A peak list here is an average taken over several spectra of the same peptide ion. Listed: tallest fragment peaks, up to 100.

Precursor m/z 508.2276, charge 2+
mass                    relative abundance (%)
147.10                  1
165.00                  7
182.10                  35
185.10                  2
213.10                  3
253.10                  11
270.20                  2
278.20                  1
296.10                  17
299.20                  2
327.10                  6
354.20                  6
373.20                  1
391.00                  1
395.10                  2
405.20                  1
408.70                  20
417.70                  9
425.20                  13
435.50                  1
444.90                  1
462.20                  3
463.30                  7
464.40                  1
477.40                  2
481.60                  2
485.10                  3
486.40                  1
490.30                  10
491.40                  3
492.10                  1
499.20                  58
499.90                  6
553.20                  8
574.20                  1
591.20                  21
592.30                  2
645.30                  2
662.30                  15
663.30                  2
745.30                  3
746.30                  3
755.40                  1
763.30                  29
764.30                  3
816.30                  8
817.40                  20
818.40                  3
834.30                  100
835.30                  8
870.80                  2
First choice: NQGYQATAY
How sure: very high
Elemental formula: C44H62N12O16
Calculated monoisotopic mass: 1014.4407 Da
Cleavages seen: 5 of 8
From protein: Vitellogenin-1 (VTG1, P87498)
Protein positions: 1455-1463
Assignments: 182.10 [y(1)] | 253.10 [y(2)] | 354.20 [y(3)] | 425.20 [y(4)] | 553.20 [y(5)] | 463.30 [b(4)] | 591.20 [b(5)] | 662.30 [b(6)] | 763.30 [b(7)] | 834.30 [b(8)] | 165.00 [y(1)-NH3] | 745.30 [b(7)-H2O] | 746.30 [b(7)-NH3] | 816.30 [b(8)-H2O] | 817.40 [b(8)-NH3] | 499.20 [prec-H2O^2] | 464.40 [b(4)+i] | 592.30 [b(5)+i] | 663.30 [b(6)+i] | 764.30 [b(7)+i] | 818.40 [b(8)-NH3+i] | 835.30 [b(8)+i]

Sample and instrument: Material from Gallus gallus was analysed. Ions fragmented via CID. Fragment masses are of low resolution, good to about 0.5 m/z.